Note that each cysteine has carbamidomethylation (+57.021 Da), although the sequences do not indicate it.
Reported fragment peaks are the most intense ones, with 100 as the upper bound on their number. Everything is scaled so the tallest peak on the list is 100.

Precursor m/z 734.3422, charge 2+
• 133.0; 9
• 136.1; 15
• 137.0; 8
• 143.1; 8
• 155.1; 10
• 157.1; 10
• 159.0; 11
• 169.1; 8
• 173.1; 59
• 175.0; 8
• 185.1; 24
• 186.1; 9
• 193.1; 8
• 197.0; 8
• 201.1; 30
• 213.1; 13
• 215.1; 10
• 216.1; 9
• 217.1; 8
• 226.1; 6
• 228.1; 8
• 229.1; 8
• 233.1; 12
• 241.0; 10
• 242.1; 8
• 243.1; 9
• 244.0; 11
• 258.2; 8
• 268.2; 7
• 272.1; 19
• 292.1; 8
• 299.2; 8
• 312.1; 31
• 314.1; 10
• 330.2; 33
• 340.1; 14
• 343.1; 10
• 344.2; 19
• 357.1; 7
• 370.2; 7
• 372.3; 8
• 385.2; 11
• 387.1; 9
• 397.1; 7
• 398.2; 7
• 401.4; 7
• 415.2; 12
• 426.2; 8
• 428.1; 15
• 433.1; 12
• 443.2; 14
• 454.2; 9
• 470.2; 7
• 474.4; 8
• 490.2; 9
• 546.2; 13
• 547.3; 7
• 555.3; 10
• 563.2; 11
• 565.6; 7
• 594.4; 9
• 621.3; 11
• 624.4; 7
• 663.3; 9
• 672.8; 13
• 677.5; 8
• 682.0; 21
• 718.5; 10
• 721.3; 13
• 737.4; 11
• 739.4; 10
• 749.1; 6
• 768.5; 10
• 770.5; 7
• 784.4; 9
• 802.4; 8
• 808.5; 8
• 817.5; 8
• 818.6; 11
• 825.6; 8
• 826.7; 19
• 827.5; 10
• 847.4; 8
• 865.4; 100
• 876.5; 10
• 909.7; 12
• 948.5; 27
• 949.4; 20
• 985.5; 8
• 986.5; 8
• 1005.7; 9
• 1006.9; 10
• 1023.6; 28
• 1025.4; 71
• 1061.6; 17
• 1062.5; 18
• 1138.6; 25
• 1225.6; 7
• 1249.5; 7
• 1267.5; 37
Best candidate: TVEICPFSFDSR(+10.01)
Confidence: 0.99
Formula: C58[13C]6H96N12[15N]4O21S | Share of listed intensity explained: 37% | Backbone bonds with an ion: 9 of 11 | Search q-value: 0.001 | From protein: Targeting protein for Xklp2 (TPX2, Q9ULW0) | Residues: 532-543 | Order taken from the database: T1-V2, S8-F9
Matched peaks:
m/z 185.1: y1
m/z 272.1: y2
m/z 387.1: y3
m/z 621.3: y5
m/z 768.5: y6
m/z 865.4: y7
m/z 1025.4: y8
m/z 1138.6: y9
m/z 1267.5: y10
m/z 201.1: b2
m/z 330.2: b3
m/z 443.2: b4
m/z 370.2: y3-NH3
m/z 1249.5: y10-H2O
m/z 312.1: b3-H2O
m/z 173.1: a2
m/z 415.2: a4

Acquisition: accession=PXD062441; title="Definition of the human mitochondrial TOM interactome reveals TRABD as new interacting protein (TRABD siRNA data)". Organism of origin: Homo sapiens. Sample conditions: strain: HEK293 Flp-In T-REx; material: whole cell lysate; medium: SILAC DMEM high glucose with 10% dialyzed FBS; time: 72 h after siRNA transfection; silac mix: TRABD siRNA versus non-targeting siRNA. The sample was digested using trypsin. Instrument and fragmentation method: Orbitrap Ascend, HCD. Low-resolution MS/MS; allow 0.5 m/z on fragment masses.